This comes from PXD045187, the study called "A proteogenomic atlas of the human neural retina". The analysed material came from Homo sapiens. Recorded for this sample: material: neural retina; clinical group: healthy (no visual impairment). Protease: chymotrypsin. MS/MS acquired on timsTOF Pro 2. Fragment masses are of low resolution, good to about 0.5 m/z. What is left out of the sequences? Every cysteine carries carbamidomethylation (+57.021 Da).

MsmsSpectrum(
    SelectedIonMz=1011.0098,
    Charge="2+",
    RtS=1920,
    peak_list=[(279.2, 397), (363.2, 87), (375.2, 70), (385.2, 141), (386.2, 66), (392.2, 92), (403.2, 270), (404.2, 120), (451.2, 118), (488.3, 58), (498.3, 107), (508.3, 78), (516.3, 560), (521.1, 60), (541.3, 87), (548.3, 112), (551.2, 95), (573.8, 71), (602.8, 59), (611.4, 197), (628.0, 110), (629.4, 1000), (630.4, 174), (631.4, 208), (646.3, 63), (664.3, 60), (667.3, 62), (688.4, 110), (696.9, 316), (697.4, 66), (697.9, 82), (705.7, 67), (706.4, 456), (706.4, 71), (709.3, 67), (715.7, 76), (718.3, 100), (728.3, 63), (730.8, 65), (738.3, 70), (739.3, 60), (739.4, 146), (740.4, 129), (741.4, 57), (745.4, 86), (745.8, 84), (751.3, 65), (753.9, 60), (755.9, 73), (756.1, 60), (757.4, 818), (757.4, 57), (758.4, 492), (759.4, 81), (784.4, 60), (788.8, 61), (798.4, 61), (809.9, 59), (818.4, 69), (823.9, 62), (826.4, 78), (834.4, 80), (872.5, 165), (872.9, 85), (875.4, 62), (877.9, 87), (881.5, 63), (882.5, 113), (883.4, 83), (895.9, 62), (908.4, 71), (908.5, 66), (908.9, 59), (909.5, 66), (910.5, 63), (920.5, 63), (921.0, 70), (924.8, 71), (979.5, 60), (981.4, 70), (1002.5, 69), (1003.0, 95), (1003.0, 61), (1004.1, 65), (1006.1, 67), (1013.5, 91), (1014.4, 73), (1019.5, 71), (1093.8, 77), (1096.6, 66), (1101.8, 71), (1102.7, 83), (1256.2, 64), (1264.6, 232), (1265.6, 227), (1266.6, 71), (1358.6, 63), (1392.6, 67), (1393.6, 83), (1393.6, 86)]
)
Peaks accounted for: y2 279.2 | y3 392.2 | y4 548.3 | y8 908.4 | y9 979.5 | y12 1264.6 | y13 1392.6 | y13^2 696.9 | y15^2 809.9 | b4 403.2 | b5 516.3 | b6 629.4 | b7 757.4 | y5-17 646.3 | y7-17 834.4 | b4-18 385.2 | b5-18 498.3 | b6-18 611.4 | b7-18 739.4 | b11-17 1096.6 | a5 488.3 | a8 826.4 | p-17^2 1003.0 | b6 isotope 630.4 | y12 isotope 1265.6
Possible peptides:
1) SDSLLIQPTSAGSTDRLPY [99%]
PTMs: none; Precursor error: -3.1 ppm; Share of listed intensity explained: 45%; Bonds covered: 9 of 18; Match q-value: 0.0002; Taxon: Homo sapiens; Neutral mass: 2020.005 Da; Order not fixed by the main ion series: S1-L4, P8-S10, G12-D15, P18-Y19